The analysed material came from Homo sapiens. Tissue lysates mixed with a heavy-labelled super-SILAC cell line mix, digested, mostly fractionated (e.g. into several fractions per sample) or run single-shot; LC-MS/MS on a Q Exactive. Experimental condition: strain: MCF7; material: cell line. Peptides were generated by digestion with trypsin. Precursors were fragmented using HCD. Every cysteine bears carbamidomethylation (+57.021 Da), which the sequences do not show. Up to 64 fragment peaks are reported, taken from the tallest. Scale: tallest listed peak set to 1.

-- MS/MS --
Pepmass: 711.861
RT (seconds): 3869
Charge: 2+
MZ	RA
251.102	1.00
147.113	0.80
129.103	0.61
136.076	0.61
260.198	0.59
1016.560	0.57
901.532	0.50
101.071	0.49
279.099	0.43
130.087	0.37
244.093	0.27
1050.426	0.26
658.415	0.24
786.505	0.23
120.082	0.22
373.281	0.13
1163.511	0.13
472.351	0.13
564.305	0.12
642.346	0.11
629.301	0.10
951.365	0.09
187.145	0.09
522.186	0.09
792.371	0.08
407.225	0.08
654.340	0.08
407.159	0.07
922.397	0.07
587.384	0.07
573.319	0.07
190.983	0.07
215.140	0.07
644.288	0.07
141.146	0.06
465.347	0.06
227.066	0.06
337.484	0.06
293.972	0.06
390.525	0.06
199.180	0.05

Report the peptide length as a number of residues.
Residue count: 12.

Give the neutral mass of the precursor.
(m/z − 1.00728) × 2 = 1421.707 Da.

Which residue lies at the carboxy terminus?
Residue: lysine (K).

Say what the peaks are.
147.113 y1 +K
260.198 y2 +L
373.281 y3 +I
472.351 y4 +V
587.384 y5 +D
658.415 y6 +A
786.505 y7 +K
901.532 y8 +N[+0.9840]
1016.560 y9 +D
654.340 y11^2 +YQ
279.099 b2 +DY
407.159 b3 +Q
522.186 b4 +D
951.365 b8
1050.426 b9 +V
1163.511 b10 +I
129.103 y1-H2O
130.087 y1-NH3
564.305 y10-NH3^2
251.102 a2
244.093 int. QD
101.071 imm(Q)
136.076 imm(Y)

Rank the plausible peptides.
#1 DYQDN[+0.9840]KADVILK	0.99

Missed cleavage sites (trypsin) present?
1 (after K6).

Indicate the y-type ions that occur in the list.
y1, y2, y3, y4, y5, y6, y7, y8, y9 and y11.